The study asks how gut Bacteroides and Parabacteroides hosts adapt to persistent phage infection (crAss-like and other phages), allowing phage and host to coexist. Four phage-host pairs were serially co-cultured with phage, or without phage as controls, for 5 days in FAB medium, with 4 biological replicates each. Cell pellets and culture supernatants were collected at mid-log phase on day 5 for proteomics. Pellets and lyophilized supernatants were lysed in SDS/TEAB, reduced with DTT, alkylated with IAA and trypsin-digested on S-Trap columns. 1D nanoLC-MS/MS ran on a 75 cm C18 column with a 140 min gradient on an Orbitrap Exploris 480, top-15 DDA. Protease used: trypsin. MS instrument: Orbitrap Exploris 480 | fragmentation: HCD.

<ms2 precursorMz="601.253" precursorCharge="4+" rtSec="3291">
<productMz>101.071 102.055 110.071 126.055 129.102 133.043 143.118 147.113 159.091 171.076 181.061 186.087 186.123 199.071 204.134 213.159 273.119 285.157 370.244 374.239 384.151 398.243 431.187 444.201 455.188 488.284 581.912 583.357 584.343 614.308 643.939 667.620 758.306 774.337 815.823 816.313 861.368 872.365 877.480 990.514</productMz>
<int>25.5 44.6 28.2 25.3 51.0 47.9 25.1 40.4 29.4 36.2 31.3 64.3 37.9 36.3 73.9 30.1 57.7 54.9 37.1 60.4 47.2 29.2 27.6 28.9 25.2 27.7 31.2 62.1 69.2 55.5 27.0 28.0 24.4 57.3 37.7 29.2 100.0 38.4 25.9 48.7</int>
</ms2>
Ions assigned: 147.11: y1, 444.20: y3, 614.31: y5, 774.34: y6, 861.37: y7, 431.19: y7++, 758.31: y12++, 815.82: y13++, 872.37: y14++, 581.91: y14+++, 643.94: y15+++, 667.62: y16+++, 129.10: y1-H2O, 199.07: b2-H2O, 384.15: b4-H2O, 455.19: b5-H2O, 102.06: a1, 186.09: int(GQ), 273.12: int(SGQ), 101.07: immonium Q, 110.07: immonium H, 133.04: immonium C(cam), 159.09: immonium W
Best hit: ESGQAWIDHDEC[Carbamidomethyl]ISC[Carbamidomethyl]GIC[Carbamidomethyl]HK, probability 99%
Modified residues: carbamidomethylation on C12, carbamidomethylation on C15 and carbamidomethylation on C18; Molecular formula: C98H148N30O35S3; Calculated monoisotopic mass: 2400.9886 Da; Bonds covered: 10 of 19; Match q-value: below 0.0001; Observed mass: 2400.983 Da; Stretches of unproven order: E1-Q4, H9-I13, G16-I17, C18-H19